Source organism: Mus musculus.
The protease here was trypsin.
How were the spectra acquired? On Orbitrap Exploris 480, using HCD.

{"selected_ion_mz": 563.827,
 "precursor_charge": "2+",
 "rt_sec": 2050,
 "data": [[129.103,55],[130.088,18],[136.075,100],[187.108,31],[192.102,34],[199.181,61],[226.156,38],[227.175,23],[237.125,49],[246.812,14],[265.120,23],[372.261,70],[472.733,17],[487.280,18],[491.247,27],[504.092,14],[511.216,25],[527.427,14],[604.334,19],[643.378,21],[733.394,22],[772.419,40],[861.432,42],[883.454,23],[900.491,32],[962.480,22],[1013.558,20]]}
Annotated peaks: y3 372.26, y4 487.28, y6 643.38, y7 772.42, y8 900.49, y9 1013.56, b2 227.18, y1-H2O 129.10, y1-NH3 130.09, y8-NH3 883.45, a2 199.18
Top hit: ILQEGVDPKK
Assignment confidence: 0.99
PTMs: none | Elemental formula: C50H87N13O16 | Calculated monoisotopic mass: 1125.6394 Da | Intensity explained: 44% | Backbone bonds with an ion: 6 of 9 | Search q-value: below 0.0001 | From protein: Trifunctional enzyme subunit alpha, mitochondrial (Hadha, Q8BMS1) | Location: 561-570 | Measured neutral mass: 1125.639 Da | Order not shown by the fragments: G5-V6, P8-K10